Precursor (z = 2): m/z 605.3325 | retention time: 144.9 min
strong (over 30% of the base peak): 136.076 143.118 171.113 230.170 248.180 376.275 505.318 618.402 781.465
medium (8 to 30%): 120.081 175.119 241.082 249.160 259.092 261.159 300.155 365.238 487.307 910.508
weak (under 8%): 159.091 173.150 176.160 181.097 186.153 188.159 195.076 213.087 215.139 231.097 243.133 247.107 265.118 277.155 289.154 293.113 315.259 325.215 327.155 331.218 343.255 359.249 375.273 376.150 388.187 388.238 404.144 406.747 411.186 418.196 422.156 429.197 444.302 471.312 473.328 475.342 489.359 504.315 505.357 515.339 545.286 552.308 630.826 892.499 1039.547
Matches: {"GLEEYLEK(tmt)": "99%"}
Elemental formula: C52[13C]4H89N10[15N]O18
Calculated monoisotopic mass: 1208.6492 Da
Protein: Sorting nexin-27 (SNX27, Q96L92)
Position in protein: 238-245
Organism: Homo sapiens
Precursor neutral mass: 1208.650 Da
Peak annotations: 136.076 (Y immonium); 143.118 (a(2)); 171.113 (b(2)); 215.139 (int LE-CO); 230.170 (intact tag); 231.097 (int EE-CO); 241.082 (int EE-H2O); 243.133 (int LE); 249.160 (int YL-CO); 259.092 (int EE); 265.118 (int EY-CO); 277.155 (int YL); 293.113 (int EY); 300.155 (b(3)); 359.249 (y(1)-NH3); 376.275 (y(1)); 404.144 (int EEY-H2O); 411.186 (b(4)-H2O); 422.156 (int EEY); 429.197 (b(4)); 487.307 (y(2)-H2O); 505.318 (y(2)); 618.402 (y(3)); 781.465 (y(4)); 892.499 (y(5)-H2O); 910.508 (y(5)); 1039.547 (y(6))

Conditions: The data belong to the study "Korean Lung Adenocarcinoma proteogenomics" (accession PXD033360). Organism: Homo sapiens. The sample: material: lung tissue; clinical group: never-smoker lung adenocarcinoma without EGFR or ALK alteration; extract: tryptic peptides, high-pH reversed-phase fraction, global proteome; fraction: 21. enzyme=trypsin. Instrument: Q Exactive (fragmentation by HCD).